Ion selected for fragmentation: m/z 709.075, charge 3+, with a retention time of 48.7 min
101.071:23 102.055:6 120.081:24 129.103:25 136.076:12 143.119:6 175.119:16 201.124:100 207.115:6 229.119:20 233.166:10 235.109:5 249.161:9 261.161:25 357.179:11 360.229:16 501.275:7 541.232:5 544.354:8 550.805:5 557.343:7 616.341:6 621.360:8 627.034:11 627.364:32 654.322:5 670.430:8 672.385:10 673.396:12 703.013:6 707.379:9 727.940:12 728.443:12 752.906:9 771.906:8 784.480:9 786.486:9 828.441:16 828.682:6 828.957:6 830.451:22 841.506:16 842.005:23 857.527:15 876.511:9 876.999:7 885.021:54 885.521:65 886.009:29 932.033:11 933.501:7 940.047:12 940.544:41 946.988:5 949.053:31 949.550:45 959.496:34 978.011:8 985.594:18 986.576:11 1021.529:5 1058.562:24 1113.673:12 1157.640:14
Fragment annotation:
101.071 → imm. Q
102.055 → imm. E
175.119 → y1
201.124 → a2
229.119 → b2
357.179 → b3
541.232 → b5-NH3
544.354 → y4
557.343 → y9^2
654.322 → b6-NH3
670.430 → y11^2
673.396 → y5
727.940 → y12^2
728.443 → y12^2 13C
784.480 → y13^2
786.486 → y6
841.506 → y14^2
842.005 → y14^2 13C
857.527 → y7
876.511 → y15-NH3^2
885.021 → y15^2
885.521 → y15^2 13C
940.047 → y16-H2O^2
940.544 → y16-NH3^2
949.053 → y16^2
949.550 → y16^2 13C
985.594 → y8
1113.673 → y9
Proposed peptide: DIQSNLDLLKQALEQLKR
Probability correct: 99%
Elemental formula: C92H161N27O30
Calculated monoisotopic mass: 2124.1903 Da
Source protein: Flagellar Assembly Protein A N-terminal region domain-containing protein (SAMN02745219_01335, A0A1M6EZ79)
Position in protein: 269-286
Measured neutral mass: 2124.203 Da
Order not shown by the fragments: D1-I2, Q15-K17

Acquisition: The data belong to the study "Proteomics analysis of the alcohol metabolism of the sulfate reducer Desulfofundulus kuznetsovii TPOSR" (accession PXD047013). Taxon: Desulfofundulus sp. TPOSR. Sample details: strain: TPOSR (DSM 110707); genome: GCF_011393055.1; material: cells; treatment: lactate (20 mM) as electron donor; time: mid-exponential phase. enzyme=trypsin. MS2 spectra: HCD, acquired on Orbitrap Exploris 480.